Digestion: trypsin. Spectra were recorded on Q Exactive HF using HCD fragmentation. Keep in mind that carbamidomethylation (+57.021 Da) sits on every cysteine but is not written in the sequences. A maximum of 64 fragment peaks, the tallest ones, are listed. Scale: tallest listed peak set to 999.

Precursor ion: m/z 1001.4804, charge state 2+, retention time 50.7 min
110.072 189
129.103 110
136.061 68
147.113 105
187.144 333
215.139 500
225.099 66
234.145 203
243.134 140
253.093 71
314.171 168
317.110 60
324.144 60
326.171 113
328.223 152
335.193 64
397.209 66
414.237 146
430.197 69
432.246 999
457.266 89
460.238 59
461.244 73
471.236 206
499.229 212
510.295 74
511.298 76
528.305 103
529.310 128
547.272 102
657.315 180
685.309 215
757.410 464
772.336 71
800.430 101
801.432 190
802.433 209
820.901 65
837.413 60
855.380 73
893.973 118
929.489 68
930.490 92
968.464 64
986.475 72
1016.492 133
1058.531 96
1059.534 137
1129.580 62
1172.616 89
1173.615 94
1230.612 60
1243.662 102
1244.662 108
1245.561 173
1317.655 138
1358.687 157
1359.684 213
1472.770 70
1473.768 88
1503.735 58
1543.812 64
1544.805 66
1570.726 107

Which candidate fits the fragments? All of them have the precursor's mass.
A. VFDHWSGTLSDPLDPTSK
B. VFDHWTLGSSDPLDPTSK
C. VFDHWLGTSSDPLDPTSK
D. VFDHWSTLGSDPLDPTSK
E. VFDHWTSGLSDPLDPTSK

Choose D, VFDHWSTLGSDPLDPTSK. b and y ions with a match: 16 for A, 13 for B, 13 for C, 18 for D and 14 for E.

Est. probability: 0.99
Fragment assignments: 432.246 = y4, 215.139 = int. TL, 757.410 = y7, 187.144 = int. TL-CO, 685.309 = b5, 499.229 = b4, 471.236 = y9-H2O++, 234.145 = y2, 110.072 = immonium H, 657.315 = a5, 1245.561 = b11, 414.237 = y4-H2O, 1317.655 = y13, 1016.492 = y10, 326.171 = int. DPL, 129.103 = y1-H2O, 1570.726 = b14, 147.113 = y1, 547.272 = y5, 855.380 = b7-H2O, 986.475 = b8, 772.336 = b6, 253.093 = int. DH, 225.099 = int. DH-CO, 820.901 = y15++, 335.193 = y3, 968.464 = b8-H2O, 1129.580 = y11, 324.144 = int. HW, 1230.612 = y12, 1503.735 = y14